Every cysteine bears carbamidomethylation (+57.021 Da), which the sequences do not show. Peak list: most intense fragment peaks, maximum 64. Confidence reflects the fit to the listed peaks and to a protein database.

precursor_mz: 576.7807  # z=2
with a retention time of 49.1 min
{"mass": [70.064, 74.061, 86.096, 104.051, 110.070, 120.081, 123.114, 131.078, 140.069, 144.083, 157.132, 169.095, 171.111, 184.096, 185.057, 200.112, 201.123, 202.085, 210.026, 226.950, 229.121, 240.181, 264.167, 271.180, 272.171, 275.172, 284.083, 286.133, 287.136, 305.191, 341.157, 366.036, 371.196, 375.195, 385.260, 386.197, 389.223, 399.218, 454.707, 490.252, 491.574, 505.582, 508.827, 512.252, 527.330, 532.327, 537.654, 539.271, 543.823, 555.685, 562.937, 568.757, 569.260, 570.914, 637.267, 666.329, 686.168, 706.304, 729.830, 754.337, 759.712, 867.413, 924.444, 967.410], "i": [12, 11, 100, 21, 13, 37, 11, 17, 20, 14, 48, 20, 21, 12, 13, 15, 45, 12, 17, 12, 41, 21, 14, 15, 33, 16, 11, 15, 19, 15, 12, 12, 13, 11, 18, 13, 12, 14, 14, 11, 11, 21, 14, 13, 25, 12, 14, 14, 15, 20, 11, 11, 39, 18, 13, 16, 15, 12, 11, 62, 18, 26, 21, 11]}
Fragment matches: 375.195: y3 +EAR; 754.337: y6 +SEY; 867.413: y7 +L; 924.444: y8 +G; 229.121: b2 +DL; 399.218: b4 +GL; 201.123: a2; 86.096: immonium L/I
Possible sequences:
* DLGLSEYEAR (prob. 0.90)
Modifications: none; Calculated monoisotopic mass: 1151.5459 Da; Matched intensity: 26%; Bonds covered: 4 of 9; Protein match: Transcription regulator (HFX_2358, I3R735); Protein positions: 6-15; Neutral mass: 1151.547 Da; Stretches of unproven order: D1-L2, S5-Y7, E8-R10

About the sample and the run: The sample was prepared from Haloferax mediterranei ATCC 33500. Membrane pellet solubilised with Triton X-100, enriched by DEAE-Sepharose then Q-Sepharose; TCA precipitation, reduction, alkylation, trypsin in-solution digestion, C18 desalting; Agilent 1290 LC with AdvanceBio peptide mapping column, 6550 QTOF, positive ESI, Auto MS/MS top 20. Sample details: strain: R-4 (ATCC 33500); material: membrane fraction (detergent micelles); genotype: wild type; treatment: anaerobic with 50 mM nitrate (denitrifying); time: 6 days anaerobic incubation; medium: 20% salt water with 0.5% yeast extract; extract: Triton X-100 solubilised membrane proteins; method: reversed-phase peptide LC, positive ESI QTOF, Auto MS/MS. Digestion: trypsin. The method of fragmentation was CID.